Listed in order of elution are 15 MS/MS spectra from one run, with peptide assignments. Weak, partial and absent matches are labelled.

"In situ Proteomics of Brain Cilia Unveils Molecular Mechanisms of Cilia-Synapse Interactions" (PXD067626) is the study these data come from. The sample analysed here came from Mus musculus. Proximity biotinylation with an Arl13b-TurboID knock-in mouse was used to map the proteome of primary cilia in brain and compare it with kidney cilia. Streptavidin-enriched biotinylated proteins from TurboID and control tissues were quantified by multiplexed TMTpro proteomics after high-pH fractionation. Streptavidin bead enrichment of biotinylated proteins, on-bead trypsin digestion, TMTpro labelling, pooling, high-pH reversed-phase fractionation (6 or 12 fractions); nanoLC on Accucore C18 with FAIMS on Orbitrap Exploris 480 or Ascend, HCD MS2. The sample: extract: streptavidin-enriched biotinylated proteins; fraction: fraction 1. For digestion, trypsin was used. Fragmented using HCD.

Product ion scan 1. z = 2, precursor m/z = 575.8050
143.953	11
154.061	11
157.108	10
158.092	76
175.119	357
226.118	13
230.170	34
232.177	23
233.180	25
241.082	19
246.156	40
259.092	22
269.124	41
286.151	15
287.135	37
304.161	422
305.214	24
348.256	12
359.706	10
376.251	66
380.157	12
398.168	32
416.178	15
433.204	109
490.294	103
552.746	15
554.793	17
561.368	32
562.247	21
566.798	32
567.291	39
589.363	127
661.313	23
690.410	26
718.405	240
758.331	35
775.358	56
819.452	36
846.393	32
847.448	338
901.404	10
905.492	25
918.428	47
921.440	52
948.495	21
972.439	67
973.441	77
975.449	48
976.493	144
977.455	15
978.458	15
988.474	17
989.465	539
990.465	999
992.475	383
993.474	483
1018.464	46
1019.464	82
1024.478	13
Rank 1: [+304.2071]-ANVEEER
Certainty: confident, 99%
Alternative assignments: none close
Matched peaks:
304.16  y2
175.12  y1
847.45  b5
718.41  b4
976.49  b6
589.36  b3
433.20  y3
490.29  b2
158.09  y1-NH3
376.25  b1
775.36  y6
567.29  parent-NH3(2+)
287.14  y2-NH3
819.45  a5
758.33  y6-NH3
566.80  parent-H2O(2+)
561.37  a3
690.41  a4
305.21  tag ion
661.31  y5
259.09  int(EE)
562.25  y4
948.50  a6
241.08  int(EE-H2O)
286.15  y2-H2O
416.18  y3-NH3
348.26  a1
157.11  y1-H2O

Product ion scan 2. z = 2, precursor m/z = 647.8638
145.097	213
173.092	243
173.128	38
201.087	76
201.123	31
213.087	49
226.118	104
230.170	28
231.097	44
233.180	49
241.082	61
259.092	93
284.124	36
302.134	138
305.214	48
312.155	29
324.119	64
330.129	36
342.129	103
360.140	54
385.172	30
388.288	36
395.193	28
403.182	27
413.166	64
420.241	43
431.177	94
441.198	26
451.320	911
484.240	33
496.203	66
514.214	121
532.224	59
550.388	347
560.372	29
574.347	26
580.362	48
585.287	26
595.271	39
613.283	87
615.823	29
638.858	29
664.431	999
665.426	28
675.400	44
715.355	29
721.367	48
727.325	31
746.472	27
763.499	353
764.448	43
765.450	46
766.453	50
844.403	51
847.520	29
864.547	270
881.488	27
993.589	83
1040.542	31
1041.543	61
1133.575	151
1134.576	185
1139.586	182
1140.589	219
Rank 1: TAEETVNVK[+304.2071]
Certainty: confident, 99%
Alternative assignments: none close
Matched peaks:
664.43  y3
451.32  y1
763.50  y4
550.39  y2
864.55  y5
173.09  b2
145.10  a2
302.13  b3
514.21  b5-H2O
342.13  int(EET-H2O)
431.18  b4
259.09  int(EE)
613.28  b6-H2O
993.59  y6
201.09  int(AE)
413.17  b4-H2O
241.08  int(EE-H2O)
532.22  b5
360.14  int(EET)
844.40  b8
213.09  int(ET-H2O)
305.21  tag ion
231.10  int(ET)
173.13  int(TV-CO)
284.12  b3-H2O
330.13  int(AEE)
727.33  b7-H2O
201.12  int(TV)
638.86  parent-H2O(2+)
847.52  y5-NH3
746.47  y4-NH3
403.18  a4

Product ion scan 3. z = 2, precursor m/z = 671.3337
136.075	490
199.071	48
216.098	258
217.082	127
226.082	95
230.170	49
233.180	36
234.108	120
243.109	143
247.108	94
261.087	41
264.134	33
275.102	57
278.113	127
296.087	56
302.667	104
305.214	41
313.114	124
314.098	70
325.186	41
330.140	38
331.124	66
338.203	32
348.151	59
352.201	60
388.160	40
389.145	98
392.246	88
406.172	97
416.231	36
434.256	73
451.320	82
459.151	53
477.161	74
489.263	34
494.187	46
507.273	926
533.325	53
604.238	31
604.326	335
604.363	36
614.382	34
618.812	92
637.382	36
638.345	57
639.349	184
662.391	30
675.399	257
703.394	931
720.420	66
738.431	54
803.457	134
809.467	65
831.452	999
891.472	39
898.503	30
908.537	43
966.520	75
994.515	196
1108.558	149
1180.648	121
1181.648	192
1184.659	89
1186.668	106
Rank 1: [+304.2071]-SDPVQYNQS
Certainty: confident, 99%
Alternative assignments: none close
Matched peaks:
831.45  b5
703.39  b4
507.27  b2
136.08  Y immonium
604.33  b3
216.10  y2-H2O
675.40  a4
994.52  b6
1108.56  b7
243.11  int(NQ)
803.46  a5
278.11  int(YN)
217.08  y2-NH3
234.11  y2
406.17  int(QYN)
392.25  b1
966.52  a6
331.12  y3-NH3
348.15  y3
494.19  y4-NH3
325.19  int(PVQ)
305.21  tag ion
330.14  y3-H2O
489.26  b2-H2O

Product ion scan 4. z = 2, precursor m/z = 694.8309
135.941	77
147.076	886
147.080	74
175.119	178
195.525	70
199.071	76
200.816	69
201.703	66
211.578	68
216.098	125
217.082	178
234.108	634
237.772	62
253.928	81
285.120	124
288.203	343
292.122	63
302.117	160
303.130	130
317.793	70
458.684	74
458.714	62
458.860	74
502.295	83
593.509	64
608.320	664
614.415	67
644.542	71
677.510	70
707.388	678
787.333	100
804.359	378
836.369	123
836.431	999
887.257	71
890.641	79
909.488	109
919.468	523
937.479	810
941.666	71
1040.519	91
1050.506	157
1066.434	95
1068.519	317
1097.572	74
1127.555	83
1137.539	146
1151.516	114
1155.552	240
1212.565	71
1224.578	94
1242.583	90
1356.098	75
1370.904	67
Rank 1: [+304.2071]-TSDVETMSSQ
Certainty: confident, 99%
Alternative assignments: none close
Matched peaks:
836.43  b5
147.08  y1
937.48  b6
707.39  b4
608.32  b3
234.11  y2
919.47  b6-H2O
1068.52  b7
1155.55  b8
217.08  y2-NH3
1050.51  b7-H2O
1137.54  b8-H2O
303.13  y3-H2O
216.10  y2-H2O
909.49  a6
1224.58  b9-H2O
1040.52  a7
1242.58  b9
1127.56  a8

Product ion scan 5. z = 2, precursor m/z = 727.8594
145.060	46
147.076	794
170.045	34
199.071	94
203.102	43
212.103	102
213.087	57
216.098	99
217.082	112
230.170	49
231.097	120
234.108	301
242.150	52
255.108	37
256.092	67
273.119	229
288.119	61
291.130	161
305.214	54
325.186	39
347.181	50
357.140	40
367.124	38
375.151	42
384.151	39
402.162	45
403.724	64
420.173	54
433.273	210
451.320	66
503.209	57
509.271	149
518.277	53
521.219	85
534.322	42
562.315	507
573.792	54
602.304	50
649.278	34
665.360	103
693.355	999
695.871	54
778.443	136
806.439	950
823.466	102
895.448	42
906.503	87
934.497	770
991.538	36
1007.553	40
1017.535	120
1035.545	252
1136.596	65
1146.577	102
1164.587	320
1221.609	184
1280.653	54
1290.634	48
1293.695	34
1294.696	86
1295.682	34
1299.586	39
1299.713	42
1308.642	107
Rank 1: [+304.2071]-QEMLQTEGSQ
Certainty: confident, 99%
Alternative assignments: none close
Matched peaks:
693.36  b3
806.44  b4
147.08  y1
934.50  b5
562.32  b2
1164.59  b7
234.11  y2
1035.55  b6
273.12  y3-H2O
433.27  b1
1221.61  b8
291.13  y3
778.44  a4
1017.54  b6-H2O
231.10  int(TE)
217.08  y2-NH3
1308.64  b9
665.36  a3
1146.58  b7-H2O
216.10  y2-H2O
906.50  a5
521.22  y5
1136.60  a7
288.12  int(TEG)
503.21  y5-H2O
213.09  int(TE-H2O)
420.17  y4
305.21  tag ion
1280.65  a9
242.15  int(LQ)
1290.63  b9-H2O
145.06  int(GS)
402.16  y4-H2O
203.10  int(TE-CO)
375.15  int(TEGS)
534.32  a2
1007.55  a6
649.28  y6

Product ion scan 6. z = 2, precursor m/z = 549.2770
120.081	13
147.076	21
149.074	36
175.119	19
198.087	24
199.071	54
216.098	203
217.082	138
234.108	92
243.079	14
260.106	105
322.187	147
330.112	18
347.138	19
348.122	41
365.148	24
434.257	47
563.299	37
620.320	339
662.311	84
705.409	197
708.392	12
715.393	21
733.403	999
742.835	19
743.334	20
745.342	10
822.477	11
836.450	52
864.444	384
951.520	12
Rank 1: [+304.2071]-EEGLMQS
Certainty: confident, 98%
Alternative assignments: none close
Matched peaks:
733.40  b4
864.44  b5
620.32  b3
216.10  y2-H2O
705.41  a4
217.08  y2-NH3
260.11  int(MQ)
234.11  y2
836.45  a5
434.26  b1
348.12  y3-NH3
563.30  b2
365.15  y3
715.39  b4-H2O
347.14  y3-H2O

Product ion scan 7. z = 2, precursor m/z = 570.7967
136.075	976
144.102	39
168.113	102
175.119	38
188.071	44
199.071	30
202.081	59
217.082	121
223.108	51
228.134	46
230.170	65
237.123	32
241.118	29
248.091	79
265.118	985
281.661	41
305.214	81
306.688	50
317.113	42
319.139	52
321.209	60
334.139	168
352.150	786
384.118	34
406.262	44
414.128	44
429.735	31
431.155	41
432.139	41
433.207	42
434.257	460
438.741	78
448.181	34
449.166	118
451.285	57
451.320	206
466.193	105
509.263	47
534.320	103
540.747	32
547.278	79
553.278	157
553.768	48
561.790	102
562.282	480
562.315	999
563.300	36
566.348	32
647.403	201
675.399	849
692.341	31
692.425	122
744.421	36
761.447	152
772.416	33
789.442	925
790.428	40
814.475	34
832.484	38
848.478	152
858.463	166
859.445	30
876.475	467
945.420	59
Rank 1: [+304.2071]-EQLNSYT[-18.0106]
Certainty: fairly confident, 90%
Alternative assignments: none close
Matched peaks:
562.32  b2
265.12  y2
136.08  Y immonium
789.44  b4
675.40  b3
352.15  y3
562.28  parent-NH3(2+)
876.48  b5
434.26  b1
647.40  a3
334.14  y3-H2O
858.46  b5-H2O
848.48  a5
761.45  a4
449.17  y4-NH3
466.19  y4
534.32  a2
561.79  parent-H2O(2+)
305.21  tag ion
202.08  int(NS)
228.13  int(LN)
406.26  a1
448.18  y4-H2O
772.42  b4-NH3
859.45  b5-NH3

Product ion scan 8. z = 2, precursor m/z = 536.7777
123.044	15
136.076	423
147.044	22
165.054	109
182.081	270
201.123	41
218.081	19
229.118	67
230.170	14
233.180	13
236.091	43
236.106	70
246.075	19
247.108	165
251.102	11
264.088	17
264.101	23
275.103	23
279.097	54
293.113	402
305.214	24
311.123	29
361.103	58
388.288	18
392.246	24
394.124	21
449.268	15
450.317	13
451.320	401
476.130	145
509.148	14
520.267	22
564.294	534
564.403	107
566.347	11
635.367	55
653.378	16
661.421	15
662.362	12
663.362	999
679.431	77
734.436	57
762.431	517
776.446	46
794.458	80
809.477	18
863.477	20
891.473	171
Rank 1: [+304.2071]-SGDVVEY
Certainty: confident, 99%
Alternative assignments: none close
Matched peaks:
663.36  b4
564.29  b3
762.43  b5
136.08  Y immonium
293.11  y2-H2O
182.08  y1
891.47  b6
229.12  int(VE)
734.44  a5
635.37  a4
201.12  int(VE-CO)
311.12  y2
392.25  b1
305.21  tag ion
863.48  a6
449.27  b2

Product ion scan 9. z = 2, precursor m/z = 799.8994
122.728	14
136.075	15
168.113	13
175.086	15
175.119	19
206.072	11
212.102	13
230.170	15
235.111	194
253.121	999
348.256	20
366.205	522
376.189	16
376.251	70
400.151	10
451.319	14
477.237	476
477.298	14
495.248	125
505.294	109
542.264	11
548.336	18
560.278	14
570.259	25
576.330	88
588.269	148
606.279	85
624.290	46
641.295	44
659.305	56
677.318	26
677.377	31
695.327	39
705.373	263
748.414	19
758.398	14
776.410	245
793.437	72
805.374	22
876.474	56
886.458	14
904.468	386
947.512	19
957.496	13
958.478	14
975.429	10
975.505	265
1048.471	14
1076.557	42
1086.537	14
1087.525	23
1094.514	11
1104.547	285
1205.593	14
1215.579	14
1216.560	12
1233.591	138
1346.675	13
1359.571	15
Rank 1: [+304.2071]-AEAEAQAEELSF
Certainty: confident, 99%
Alternative assignments: none close
Matched peaks:
253.12  y2
366.21  y3
477.24  y4-H2O
904.47  b6
1104.55  b8
975.51  b7
705.37  b4
776.41  b5
235.11  y2-H2O
1233.59  b9
495.25  y4
505.29  b2
576.33  b3
606.28  y5-H2O
376.25  b1
876.47  a6
624.29  y5
1076.56  a8
695.33  y6
677.38  a4
677.32  y6-H2O
1087.53  b8-NH3
805.37  y7-H2O
348.26  a1
947.51  a7
748.41  a5
548.34  a3
1215.58  b9-H2O
477.30  a2
758.40  b5-H2O
958.48  b7-NH3
886.46  b6-H2O
1086.54  b8-H2O
1205.59  a9
957.50  b7-H2O
1346.68  b10
1216.56  b9-NH3

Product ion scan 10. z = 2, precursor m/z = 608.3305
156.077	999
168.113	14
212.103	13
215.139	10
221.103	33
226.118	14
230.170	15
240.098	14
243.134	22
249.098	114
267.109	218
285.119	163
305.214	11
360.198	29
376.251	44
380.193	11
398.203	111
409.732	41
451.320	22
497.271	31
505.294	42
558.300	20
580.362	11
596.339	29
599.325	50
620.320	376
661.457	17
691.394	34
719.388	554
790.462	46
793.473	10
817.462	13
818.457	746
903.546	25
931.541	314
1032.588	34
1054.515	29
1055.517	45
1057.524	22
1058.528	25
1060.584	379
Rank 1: [+304.2071]-AEDVVLEH
Certainty: confident, 99%
Alternative assignments: none close
Matched peaks:
156.08  y1
818.46  b5
719.39  b4
1060.58  b7
620.32  b3
931.54  b6
267.11  y2-H2O
285.12  y2
398.20  y3
599.33  parent-H2O(2+)
790.46  a5
376.25  b1
505.29  b2
1032.59  a7
691.39  a4
497.27  y4
596.34  y5
903.55  a6
243.13  int(LE)
380.19  y3-H2O
305.21  tag ion
215.14  int(LE-CO)

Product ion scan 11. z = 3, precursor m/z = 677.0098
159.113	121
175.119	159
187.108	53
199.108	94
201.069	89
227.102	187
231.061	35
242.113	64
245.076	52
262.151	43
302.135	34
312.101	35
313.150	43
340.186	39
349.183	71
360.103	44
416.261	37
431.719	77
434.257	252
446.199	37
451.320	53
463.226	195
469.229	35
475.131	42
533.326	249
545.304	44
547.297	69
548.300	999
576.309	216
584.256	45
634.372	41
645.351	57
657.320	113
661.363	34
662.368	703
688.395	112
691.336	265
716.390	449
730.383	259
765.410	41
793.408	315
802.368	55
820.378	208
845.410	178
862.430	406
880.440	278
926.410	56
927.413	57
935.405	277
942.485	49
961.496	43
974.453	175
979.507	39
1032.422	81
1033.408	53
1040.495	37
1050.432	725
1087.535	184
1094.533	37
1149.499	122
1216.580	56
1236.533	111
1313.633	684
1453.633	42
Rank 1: [+304.2071]-ENPAPELEN[+0.9840]GQEQLR
Certainty: confident, 99%
Alternative assignments: none close
Matched peaks:
548.30  b2
1313.63  y11
716.39  b4
730.38  y6
434.26  b1
1087.54  y9
845.41  y7
974.45  y8
175.12  y1
657.32  y11(2+)
688.40  a4
645.35  b3
1216.58  y10
942.49  b6
584.26  int(PELEN[+0.9840])
545.30  y4
340.19  int(PEL)
416.26  y3
469.23  int(PELE)

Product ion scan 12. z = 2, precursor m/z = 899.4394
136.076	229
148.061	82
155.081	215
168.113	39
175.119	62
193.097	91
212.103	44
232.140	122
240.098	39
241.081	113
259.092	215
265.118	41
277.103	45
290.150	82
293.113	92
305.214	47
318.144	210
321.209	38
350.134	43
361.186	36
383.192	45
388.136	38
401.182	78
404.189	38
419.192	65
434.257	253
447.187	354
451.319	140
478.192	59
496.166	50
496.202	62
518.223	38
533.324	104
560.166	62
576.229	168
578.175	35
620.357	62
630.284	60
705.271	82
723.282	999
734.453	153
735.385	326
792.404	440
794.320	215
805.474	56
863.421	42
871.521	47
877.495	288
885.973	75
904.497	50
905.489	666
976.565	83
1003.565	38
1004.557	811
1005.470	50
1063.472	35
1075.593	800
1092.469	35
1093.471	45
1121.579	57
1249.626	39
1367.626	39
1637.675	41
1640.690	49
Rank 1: [+304.2071]-EVSDGIVAPGYEEE
Certainty: confident, 99%
Alternative assignments: none close
Matched peaks:
723.28  y6
1004.56  b7
1075.59  b8
905.49  b6
792.40  b5
447.19  int(PGYE)
735.39  b4
877.50  a6
434.26  b1
136.08  Y immonium
794.32  y7
155.08  int(PG)
259.09  y2-H2O
318.14  int(PGY)
576.23  int(PGYEE)
533.32  b2
293.11  int(YE)
976.57  a7
148.06  y1
705.27  y6-H2O
620.36  b3
305.21  tag ion
277.10  y2
350.13  int(GYE)
265.12  int(YE-CO)
388.14  y3-H2O

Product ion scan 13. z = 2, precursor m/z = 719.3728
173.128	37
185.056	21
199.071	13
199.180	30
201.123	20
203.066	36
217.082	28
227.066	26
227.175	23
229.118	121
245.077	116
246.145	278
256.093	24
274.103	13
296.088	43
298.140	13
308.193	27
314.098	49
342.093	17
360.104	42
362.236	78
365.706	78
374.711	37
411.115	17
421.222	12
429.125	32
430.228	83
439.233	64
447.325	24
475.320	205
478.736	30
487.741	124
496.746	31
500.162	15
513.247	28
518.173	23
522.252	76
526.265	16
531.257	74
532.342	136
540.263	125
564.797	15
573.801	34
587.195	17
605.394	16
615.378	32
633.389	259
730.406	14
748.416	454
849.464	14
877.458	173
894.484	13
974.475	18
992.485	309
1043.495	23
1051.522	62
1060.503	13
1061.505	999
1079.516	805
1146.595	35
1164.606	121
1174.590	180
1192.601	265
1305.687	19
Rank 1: [+304.2071]-GLGTDEDSILN
Certainty: confident, 99%
Alternative assignments: none close
Matched peaks:
1061.51  b8-H2O
1079.52  b8
748.42  b5
992.49  b7
246.15  y2
1192.60  b9
633.39  b4
475.32  b2
1174.59  b9-H2O
877.46  b6
532.34  b3
1164.61  a9
229.12  y2-NH3
245.08  int(DE)
362.24  b1
1051.52  a8
360.10  int(DED)
173.13  int(SI-CO)
203.07  int(DS)
615.38  b4-H2O
199.18  int(IL-CO)
217.08  int(TD)
227.07  int(DE-H2O)
447.33  a2
256.09  int(GTD-H2O)
227.18  int(IL)
185.06  int(DS-H2O)
201.12  int(SI)
1305.69  b10
974.48  b7-H2O
342.09  int(DED-H2O)
605.39  a4
849.46  a6
730.41  b5-H2O
199.07  int(TD-H2O)
274.10  int(GTD)

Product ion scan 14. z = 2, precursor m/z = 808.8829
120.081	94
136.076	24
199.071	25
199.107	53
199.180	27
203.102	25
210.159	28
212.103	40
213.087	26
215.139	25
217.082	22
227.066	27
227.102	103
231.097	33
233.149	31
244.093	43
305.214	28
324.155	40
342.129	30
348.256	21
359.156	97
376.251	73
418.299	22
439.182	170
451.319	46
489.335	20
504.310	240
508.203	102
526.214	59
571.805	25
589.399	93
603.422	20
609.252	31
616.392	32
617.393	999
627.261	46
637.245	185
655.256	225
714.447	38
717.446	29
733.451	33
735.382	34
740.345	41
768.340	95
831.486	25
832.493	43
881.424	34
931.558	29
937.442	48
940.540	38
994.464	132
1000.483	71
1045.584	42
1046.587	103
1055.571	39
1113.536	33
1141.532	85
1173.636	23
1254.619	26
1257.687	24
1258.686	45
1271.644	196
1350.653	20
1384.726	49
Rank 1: [+304.2071]-IDSDSDGFLTEN
Certainty: leaning, 75%
Alternative assignments: something else (doubtful, 25%)
Matched peaks:
994.46  b7
120.08  F immonium
1141.53  b8
937.44  b6
244.09  y2-H2O
735.38  b4
1113.54  a8
305.21  tag ion
1254.62  b9
418.30  b1

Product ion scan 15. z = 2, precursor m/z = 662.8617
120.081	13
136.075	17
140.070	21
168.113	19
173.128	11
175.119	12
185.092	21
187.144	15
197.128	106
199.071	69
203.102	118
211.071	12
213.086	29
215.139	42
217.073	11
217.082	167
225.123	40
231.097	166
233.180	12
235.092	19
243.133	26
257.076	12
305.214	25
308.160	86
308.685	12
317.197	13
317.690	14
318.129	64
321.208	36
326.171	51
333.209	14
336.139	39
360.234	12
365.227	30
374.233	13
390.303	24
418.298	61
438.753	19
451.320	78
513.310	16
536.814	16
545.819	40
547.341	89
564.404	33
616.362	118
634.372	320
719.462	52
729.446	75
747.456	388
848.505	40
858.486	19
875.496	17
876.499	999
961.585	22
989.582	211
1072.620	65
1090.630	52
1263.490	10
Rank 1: [+304.2071]-LESIEITES
Certainty: confident, 99%
Alternative assignments: none close
Matched peaks:
876.50  b5
747.46  b4
634.37  b3
989.58  b6
217.08  y2-H2O
231.10  int(TE)
203.10  int(TE-CO)
616.36  b3-H2O
197.13  int(IT-H2O)
547.34  b2
729.45  b4-H2O
1072.62  b7-H2O
318.13  y3-H2O
418.30  b1
719.46  a4
1090.63  b7
215.14  int(IT)
848.51  a5
225.12  int(IE-H2O)
336.14  y3
213.09  int(TE-H2O)
243.13  int(IE)
305.21  tag ion
390.30  a1
961.59  a6
235.09  y2
858.49  b5-H2O
187.14  int(IT-CO)